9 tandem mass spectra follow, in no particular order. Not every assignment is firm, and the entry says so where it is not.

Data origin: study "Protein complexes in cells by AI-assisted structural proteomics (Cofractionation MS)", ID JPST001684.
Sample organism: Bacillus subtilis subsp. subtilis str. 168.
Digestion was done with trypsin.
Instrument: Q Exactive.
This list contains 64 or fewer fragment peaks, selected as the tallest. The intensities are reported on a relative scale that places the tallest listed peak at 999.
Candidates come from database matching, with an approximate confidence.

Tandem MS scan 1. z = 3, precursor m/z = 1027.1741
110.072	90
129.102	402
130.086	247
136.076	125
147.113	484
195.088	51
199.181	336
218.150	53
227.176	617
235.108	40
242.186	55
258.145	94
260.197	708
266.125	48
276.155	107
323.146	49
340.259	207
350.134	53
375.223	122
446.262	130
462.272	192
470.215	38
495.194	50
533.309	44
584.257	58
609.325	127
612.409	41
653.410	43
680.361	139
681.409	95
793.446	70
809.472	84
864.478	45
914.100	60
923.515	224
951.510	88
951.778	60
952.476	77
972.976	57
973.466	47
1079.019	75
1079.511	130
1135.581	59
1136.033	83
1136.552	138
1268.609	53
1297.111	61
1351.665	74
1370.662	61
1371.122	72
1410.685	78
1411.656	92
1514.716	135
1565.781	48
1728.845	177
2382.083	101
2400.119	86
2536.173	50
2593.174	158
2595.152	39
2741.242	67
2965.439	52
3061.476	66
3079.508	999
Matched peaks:
H immonium	110.072
y1-H2O	129.102
y1-NH3	130.086
Y immonium	136.076
y1	147.113
y2-H2O	242.186
y2	260.197
internal GHQ	323.146
internal ILI	340.259
internal YAD	350.134
y3	375.223
y4	446.262
internal FGHQ	470.215
y5	609.325
y6	680.361
y7	793.446
y8	864.478
y9	951.510
prec	3079.508
Possible sequences:
1. MEKILIFGHQN[+0.9840]PDTDTIC[+71.0371]SAIAYADLK (0.45)
2. MEKILIFGHQ[+0.9840]NPDTDTIC[+71.0371]SAIAYADLK (0.25)
3. MEKILIFGHQNPDTDTIC[+71.0371]SAIAYADLK at M+1 (0.10)

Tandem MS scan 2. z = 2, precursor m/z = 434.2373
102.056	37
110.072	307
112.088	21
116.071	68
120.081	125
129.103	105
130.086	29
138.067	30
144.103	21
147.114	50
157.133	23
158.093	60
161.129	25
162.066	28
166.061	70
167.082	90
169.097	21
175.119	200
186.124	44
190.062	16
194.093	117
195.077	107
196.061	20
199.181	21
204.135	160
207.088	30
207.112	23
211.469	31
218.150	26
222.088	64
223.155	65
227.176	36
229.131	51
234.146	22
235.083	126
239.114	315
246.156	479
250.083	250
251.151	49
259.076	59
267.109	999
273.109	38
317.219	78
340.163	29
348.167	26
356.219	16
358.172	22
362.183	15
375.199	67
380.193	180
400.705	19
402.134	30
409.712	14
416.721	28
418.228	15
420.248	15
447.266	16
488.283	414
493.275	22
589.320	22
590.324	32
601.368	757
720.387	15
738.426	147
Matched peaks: none made
Possible sequences: unknown

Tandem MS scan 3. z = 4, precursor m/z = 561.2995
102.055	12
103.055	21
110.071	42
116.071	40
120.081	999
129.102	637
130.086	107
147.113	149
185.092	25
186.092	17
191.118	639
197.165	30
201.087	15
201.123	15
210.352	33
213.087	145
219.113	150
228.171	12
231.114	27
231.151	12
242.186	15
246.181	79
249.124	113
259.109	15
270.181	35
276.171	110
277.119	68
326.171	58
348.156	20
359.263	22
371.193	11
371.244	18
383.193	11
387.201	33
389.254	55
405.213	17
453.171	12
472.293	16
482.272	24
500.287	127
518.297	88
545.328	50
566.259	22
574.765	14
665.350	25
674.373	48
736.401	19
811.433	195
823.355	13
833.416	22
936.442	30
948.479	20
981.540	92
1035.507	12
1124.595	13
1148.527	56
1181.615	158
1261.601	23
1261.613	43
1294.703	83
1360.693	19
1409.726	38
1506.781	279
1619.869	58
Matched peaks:
E immonium	102.055
H immonium	110.071
F immonium	120.081
y1-H2O	129.102
y1-NH3	130.086
y1	147.113
internal PD-CO	185.092
a2	191.118
internal GE(+14.02)	201.087
internal PD	213.087
b2	219.113
y2-H2O	228.171
internal KL	242.186
y2	246.181
internal FE-CO	249.124
internal FE-H2O	259.109
internal FK	276.171
internal FE	277.119
internal LPD	326.171
b3	348.156
y3	359.263
internal IGE(+14.02)G	371.193
internal PDIG	383.193
internal EFK-H2O	387.201
internal FKL	389.254
internal EFK	405.213
internal HEGE	453.171
y9-H2O++	482.272
internal EFKL	518.297
y5	545.328
y6	674.373
b6	736.401
y7	811.433
b8	948.479
y9	981.540
y10	1124.595
y11	1181.615
y12	1294.703
y13	1409.726
y14	1506.781
y15	1619.869
Possible sequences:
1. AFEFKLPDIGE(+14.02)GIHEGEIVK (0.90)
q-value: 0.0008; Order not fixed by the main ion series: A1-F2, F4-K5, G12-I13, G16-E17

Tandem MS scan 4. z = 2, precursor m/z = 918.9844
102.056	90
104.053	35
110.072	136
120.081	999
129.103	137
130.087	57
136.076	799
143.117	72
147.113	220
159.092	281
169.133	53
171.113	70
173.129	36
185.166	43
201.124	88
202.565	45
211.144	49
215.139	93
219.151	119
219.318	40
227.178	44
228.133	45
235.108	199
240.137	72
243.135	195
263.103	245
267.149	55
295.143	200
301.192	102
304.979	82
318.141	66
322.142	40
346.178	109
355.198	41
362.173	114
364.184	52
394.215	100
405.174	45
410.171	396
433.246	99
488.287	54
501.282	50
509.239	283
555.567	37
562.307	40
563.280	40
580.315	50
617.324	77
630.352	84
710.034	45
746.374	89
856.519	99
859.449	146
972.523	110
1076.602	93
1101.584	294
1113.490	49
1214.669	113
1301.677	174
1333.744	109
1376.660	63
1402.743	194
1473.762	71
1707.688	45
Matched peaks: none made
Possible sequences: none found

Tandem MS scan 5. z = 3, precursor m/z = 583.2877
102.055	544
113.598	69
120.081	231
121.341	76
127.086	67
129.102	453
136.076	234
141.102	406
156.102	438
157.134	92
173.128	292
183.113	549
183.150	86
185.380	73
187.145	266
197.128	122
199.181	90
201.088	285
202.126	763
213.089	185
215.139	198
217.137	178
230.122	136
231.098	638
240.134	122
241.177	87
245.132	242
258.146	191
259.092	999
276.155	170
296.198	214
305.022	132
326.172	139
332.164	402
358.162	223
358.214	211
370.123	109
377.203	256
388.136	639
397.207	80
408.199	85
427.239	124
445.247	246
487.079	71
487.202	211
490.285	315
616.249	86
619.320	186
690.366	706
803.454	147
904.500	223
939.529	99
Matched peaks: none made
Possible sequences: no confident match

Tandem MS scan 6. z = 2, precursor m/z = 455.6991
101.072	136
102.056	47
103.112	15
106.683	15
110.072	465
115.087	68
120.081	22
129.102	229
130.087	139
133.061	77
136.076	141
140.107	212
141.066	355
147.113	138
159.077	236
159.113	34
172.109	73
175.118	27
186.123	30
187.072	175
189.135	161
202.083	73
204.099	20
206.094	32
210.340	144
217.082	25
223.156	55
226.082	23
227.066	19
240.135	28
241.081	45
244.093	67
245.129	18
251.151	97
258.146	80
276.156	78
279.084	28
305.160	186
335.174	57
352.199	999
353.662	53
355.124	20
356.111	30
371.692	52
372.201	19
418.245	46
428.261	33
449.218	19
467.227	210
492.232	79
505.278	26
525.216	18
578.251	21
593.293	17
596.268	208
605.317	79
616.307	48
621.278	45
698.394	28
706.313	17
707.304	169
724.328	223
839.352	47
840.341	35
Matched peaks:
Q immonium	101.072
E immonium	102.056
Y immonium	136.076
a2	159.077
y1-NH3	172.109
b2	187.072
y1	189.135
internal DQ	244.093
y2-NH3	335.174
y2	352.199
y5-H2O++	353.662
y3-H2O	449.218
y3	467.227
y4	596.268
y5-H2O	706.313
y5-NH3	707.304
y5	724.328
y6	839.352
Possible sequences:
1. ADQEDYR(+14.02) (0.90)
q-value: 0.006; Order not fixed by the main ion series: none

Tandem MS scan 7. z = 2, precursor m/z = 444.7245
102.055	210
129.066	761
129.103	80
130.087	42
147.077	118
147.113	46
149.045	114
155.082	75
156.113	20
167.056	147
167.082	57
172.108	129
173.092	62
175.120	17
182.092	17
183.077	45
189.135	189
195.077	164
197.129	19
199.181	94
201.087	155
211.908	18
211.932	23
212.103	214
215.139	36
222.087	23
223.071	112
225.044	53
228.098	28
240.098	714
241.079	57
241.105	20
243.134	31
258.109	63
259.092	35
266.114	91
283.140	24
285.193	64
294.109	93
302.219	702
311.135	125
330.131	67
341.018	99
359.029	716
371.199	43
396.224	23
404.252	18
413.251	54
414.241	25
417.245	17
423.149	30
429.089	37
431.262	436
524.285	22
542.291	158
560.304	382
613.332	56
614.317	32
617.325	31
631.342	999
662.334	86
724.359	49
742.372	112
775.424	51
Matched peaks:
a1	102.055
y1-NH3	172.108
internal AE-CO	173.092
internal AE-H2O	183.077
y1	189.135
internal AE	201.087
internal EL-CO	215.139
b2-H2O	240.098
b2-NH3	241.079
internal EL	243.134
b2	258.109
internal EE	259.092
y2-NH3	285.193
y2	302.219
b3-H2O	311.135
internal AEE	330.131
y6-H2O++	371.199
y3-H2O	413.251
y3	431.262
y4-H2O	542.291
y4	560.304
y5-H2O	613.332
y5-NH3	614.317
y5	631.342
y6-NH3	742.372
Possible sequences:
1. EQAEELR(+14.02) (0.90)
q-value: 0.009; Order not fixed by the main ion series: E1-Q2

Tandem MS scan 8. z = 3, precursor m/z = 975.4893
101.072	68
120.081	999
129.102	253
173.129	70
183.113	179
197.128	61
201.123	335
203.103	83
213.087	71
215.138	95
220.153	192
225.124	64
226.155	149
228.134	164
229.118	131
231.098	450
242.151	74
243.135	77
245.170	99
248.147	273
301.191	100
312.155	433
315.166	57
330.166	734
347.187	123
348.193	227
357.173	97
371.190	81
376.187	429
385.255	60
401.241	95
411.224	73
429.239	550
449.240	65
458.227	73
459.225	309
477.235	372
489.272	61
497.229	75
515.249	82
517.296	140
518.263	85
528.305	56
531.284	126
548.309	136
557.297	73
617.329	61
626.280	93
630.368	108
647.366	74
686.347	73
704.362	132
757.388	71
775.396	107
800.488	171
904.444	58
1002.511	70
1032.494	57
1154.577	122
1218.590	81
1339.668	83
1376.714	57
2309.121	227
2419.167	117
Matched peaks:
Q immonium	101.072
F immonium	120.081
y1-H2O	129.102
internal GLA	242.151
y3-NH3	330.166
y3	347.187
a3	348.193
internal ELQ	371.190
b3	376.187
b4	489.272
y5	517.296
b5	617.329
b7-H2O	757.388
b7	775.396
y8	800.488
y22++	1154.577
y23++	1218.590
y25++	1339.668
y23-NH3	2419.167
Possible sequences:
1. FVELQGTGEEATFSREDLN(+0.98)GLLGLAEK (0.75)

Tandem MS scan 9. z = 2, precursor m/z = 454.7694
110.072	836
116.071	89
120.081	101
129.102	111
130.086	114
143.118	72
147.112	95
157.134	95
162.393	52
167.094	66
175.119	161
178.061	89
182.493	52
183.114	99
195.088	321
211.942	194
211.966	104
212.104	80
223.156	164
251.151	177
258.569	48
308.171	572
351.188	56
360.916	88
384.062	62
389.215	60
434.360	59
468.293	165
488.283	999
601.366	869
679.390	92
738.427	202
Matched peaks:
H immonium	110.072
a2	143.118
internal GH-CO	167.094
y1	175.119
internal GH	195.088
internal HI-CO	223.156
internal HI	251.151
b3	308.171
y3	389.215
y4	488.283
y5	601.366
y6	738.427
Possible sequences:
1. IGHIVE(+14.02)AR (0.85)
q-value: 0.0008; Order not fixed by the main ion series: I1-G2, E6-A7